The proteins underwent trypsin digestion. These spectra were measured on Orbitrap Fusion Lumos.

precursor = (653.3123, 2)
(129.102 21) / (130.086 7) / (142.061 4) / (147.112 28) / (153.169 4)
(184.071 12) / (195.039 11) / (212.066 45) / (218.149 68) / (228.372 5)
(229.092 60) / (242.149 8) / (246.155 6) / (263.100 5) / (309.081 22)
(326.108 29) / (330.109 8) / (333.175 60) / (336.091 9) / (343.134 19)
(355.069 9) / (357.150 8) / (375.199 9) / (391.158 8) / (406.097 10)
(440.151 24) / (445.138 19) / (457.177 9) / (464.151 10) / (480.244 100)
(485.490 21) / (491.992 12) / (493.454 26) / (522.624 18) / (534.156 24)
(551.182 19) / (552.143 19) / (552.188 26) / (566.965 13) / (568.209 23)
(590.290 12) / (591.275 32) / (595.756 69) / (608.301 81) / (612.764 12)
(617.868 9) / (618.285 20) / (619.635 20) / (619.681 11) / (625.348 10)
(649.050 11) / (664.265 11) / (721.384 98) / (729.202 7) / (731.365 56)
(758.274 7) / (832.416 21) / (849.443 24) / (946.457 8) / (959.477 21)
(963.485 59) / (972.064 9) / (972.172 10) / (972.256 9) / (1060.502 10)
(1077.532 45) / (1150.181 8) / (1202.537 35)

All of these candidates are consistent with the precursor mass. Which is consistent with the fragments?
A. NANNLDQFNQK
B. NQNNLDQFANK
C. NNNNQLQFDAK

Result: C, NNNNQLQFDAK.

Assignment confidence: high, 99%
Fragment ions: 129.102: y1-H2O; 130.086: y1-NH3; 147.112: y1; 212.066: b2-NH3; 218.149: y2; 229.092: b2; 242.149: internal QL; 263.100: internal FD; 326.108: b3-NH3; 333.175: y3; 343.134: b3; 357.150: internal NNQ; 391.158: internal QFD; 440.151: b4-NH3; 457.177: b4; 480.244: y4; 568.209: b5-NH3; 590.290: y5-H2O; 591.275: y5-NH3; 608.301: y5; 721.384: y6; 832.416: y7-NH3; 849.443: y7; 946.457: y8-NH3; 963.485: y8; 1060.502: y9-NH3; 1077.532: y9